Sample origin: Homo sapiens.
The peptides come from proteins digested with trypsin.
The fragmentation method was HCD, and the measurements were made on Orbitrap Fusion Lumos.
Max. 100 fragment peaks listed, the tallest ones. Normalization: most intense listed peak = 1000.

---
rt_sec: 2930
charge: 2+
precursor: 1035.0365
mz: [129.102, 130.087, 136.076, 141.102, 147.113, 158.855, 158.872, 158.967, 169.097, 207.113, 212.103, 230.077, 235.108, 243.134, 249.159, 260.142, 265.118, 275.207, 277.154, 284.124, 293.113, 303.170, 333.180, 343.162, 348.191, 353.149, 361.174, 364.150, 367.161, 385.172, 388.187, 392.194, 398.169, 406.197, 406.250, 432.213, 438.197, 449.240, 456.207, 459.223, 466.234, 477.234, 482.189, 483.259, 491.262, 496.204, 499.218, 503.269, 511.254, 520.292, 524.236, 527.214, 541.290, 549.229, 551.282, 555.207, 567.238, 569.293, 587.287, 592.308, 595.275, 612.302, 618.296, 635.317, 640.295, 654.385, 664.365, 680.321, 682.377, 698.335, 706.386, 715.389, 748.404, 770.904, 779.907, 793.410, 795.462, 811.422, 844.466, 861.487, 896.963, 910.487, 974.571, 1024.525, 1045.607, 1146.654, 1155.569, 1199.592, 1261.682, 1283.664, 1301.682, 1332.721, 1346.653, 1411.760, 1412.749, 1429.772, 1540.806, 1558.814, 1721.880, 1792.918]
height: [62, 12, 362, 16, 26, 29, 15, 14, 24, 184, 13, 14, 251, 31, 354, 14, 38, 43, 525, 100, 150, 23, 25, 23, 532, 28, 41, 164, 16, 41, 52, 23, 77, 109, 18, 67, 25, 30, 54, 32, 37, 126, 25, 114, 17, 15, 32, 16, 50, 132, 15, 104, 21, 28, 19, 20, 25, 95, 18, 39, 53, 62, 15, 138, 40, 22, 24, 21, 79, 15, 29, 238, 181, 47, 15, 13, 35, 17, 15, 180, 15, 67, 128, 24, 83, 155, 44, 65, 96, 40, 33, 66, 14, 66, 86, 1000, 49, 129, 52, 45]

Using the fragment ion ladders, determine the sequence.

Precursor m/z 1035.0365, charge 2+, neutral mass 2068.058 Da.

y series, reading in from the C-terminus, initial value water plus a proton (19.018):
y1 147.113: +128.095 = K
y2 275.207: +128.094 = K
y3 406.250: +131.043 = M
y4 520.292: +114.042 = N
y5 635.317: +115.025 = D
y6 748.404: +113.087 = L/I
y7 861.487: +113.083 = L/I
y8 974.571: +113.084 = L/I
y9 1045.607: +71.036 = A
y10 1146.654: +101.047 = T
y11 1261.682: +115.028 = D
y12 1332.721: +71.039 = A
y13 1429.772: +97.051 = P
y14 1558.814: +129.042 = E
y15 1721.880: +163.066 = Y
y16 1792.918: +71.038 = A
Whole peptide (MH+) minus the last y ion: 276.15 = tentatively L/I + Y, order unknown

Start at 1.007 (a proton) and follow the b series from the N-terminus:
b2 277.154: +276.147 = tentatively L/I + Y, order unknown
b3 348.191: +71.037 = A
b4 511.254: +163.063 = Y
b5 640.295: +129.041 = E

What the steps support is {276.147}AYEPADTALLLDNMKK; they leave the rest open. Leu and Ile weigh the same, so both are written L.

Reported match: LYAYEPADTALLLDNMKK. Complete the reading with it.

276.147: LY, 276.147 by calculation
Peptide mass: 2068.055 Da (calculated).

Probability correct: 99%
Marked peaks: 129.10 y1-H2O, 130.09 y1-NH3, 136.08 imm(Y), 141.10 int(PA-CO), 147.11 y1, 169.10 int(PA), 207.11 int(YA-CO), 230.08 int(DN), 235.11 int(YA), 249.16 a2, 260.14 int(MK), 265.12 int(YE-CO), 275.21 y2, 277.15 b2, 284.12 int(PAD), 293.11 int(YE), 343.16 int(LDN), 348.19 b3, 364.15 int(AYE), 385.17 int(PADT), 398.17 int(YAY), 406.25 y3, 456.21 int(PADTA), 483.26 a4, 503.27 y4-NH3, 511.25 b4, 520.29 y4, 527.21 int(YAYE), 569.29 int(PADTAL), 612.30 a5, 618.30 y5-NH3, 635.32 y5, 640.30 b5, 706.39 y13-H2O++, 715.39 y13++, 748.40 y6, 770.90 y14-H2O++, 779.91 y14++, 844.47 y7-NH3, 861.49 y7, 896.96 y16++, 974.57 y8, 1045.61 y9, 1146.65 y10, 1261.68 y11, 1332.72 y12, 1411.76 y13-H2O, 1412.75 y13-NH3, 1429.77 y13, 1540.81 y14-H2O, 1558.81 y14, 1721.88 y15, 1792.92 y16